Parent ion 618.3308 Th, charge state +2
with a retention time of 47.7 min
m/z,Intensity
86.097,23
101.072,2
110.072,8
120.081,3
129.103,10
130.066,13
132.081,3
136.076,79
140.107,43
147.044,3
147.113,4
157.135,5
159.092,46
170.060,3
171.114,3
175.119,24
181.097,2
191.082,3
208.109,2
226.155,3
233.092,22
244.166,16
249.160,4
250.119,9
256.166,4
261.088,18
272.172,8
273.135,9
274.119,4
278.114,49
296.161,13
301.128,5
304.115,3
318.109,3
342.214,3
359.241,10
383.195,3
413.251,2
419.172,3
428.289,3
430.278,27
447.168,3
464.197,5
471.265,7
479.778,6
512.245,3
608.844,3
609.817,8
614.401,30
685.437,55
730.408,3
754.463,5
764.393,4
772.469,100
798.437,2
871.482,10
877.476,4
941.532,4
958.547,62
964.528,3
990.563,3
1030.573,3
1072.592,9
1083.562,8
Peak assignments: 175.119: y(1)+ +R, 359.241: y(2)+ +K(prop), 430.278: y(3)+ +A, 614.401: y(4)+ +K(prop), 685.437: y(5)+ +A, 772.469: y(6)+ +S, 958.547: y(7)+ +W, 479.778: y(7)++, 1072.592: y(8)+ +N, 278.114: b(2)+ +YN, 464.197: b(3)+ +W, 342.214: y(2)-NH3+, 413.251: y(3)-NH3+, 754.463: y(6)-H2O+, 471.265: y(7)-NH3++, 261.088: b(2)-NH3+, 447.168: b(3)-NH3+, 250.119: a(2)+, 609.817: parent-NH3++, 256.166: AK(prop) internal, 273.135: NW-CO internal, 274.119: WS internal, 301.128: NW internal, 136.076: Y immonium, 159.092: W immonium
Sequences that fit:
  YNWSAK(prop)AK(prop)R: 90%
Theoretical neutral mass: 1234.6459 Da | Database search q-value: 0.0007 | From protein: Large ribosomal subunit protein eL37 (RPL37, P61927) | Location: 47-55 | Species: Homo sapiens | Residues whose order the peaks leave open: none

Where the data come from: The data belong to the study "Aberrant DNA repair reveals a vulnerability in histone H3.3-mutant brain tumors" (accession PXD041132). Sample organism: Homo sapiens. Recorded for this sample: strain: U2OS; material: cells (histone gel bands from total extract). The peptides come from proteins digested with trypsin. Run on Q Exactive HF, fragmented with HCD.